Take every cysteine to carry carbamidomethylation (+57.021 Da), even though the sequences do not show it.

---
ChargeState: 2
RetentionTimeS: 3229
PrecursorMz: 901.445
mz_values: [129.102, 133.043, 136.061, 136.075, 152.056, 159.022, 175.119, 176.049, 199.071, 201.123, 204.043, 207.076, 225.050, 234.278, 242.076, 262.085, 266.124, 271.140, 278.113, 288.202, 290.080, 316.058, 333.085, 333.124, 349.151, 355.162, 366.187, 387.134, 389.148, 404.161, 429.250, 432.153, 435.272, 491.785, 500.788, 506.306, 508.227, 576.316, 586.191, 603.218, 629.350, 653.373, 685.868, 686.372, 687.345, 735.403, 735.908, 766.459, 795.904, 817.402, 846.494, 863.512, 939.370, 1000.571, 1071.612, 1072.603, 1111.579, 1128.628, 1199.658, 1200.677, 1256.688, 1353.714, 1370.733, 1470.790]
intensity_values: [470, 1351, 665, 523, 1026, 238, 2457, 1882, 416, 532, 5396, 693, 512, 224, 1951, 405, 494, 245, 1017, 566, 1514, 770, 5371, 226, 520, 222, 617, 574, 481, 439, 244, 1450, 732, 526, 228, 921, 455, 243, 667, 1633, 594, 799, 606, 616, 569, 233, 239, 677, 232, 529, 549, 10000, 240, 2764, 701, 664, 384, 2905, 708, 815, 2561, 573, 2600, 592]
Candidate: (carb)-CEVNGAGAHPLFAFLR
P(correct): 99%
Alternatives: nothing close
Modified residues: carbamylation on the N-terminus
Molecular formula: C80H120N24O22S
Explained intensity: 72%
Observed mass: 1800.875 Da
Residues the ladder does not order: none
Marked peaks: 133.043 is Imm-C(cam), 175.119 is y1, 176.049 is a1, 204.043 is b1, 266.124 is int(GAH), 271.140 is int(VNG), 288.202 is y2, 333.085 is b2, 404.161 is a3, 429.250 is int(PLFA), 432.153 is b3, 435.272 is y3, 500.788 is y8(2+), 506.306 is y4, 576.316 is int(PLFAF), 586.191 is b5-NH3, 603.218 is b5, 653.373 is y5, 685.868 is y13(2+), 686.372 is y13(2+)+i, 735.403 is y14(2+), 735.908 is y14(2+)+i, 766.459 is y6, 863.512 is y7, 939.370 is b9, 1000.571 is y8, 1071.612 is y9, 1128.628 is y10, 1199.658 is y11, 1256.688 is y12, 1353.714 is y13-NH3, 1370.733 is y13

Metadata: Origin (species): Homo sapiens. Sample conditions: material: lung tissue; clinical group: lung squamous cell carcinoma tumor; method: label-free LC-MS/MS, Q Exactive, basic reversed-phase fractionation; fraction: bRPLC fraction 05. Protein digestion was performed with trypsin. Peptides were fragmented with HCD.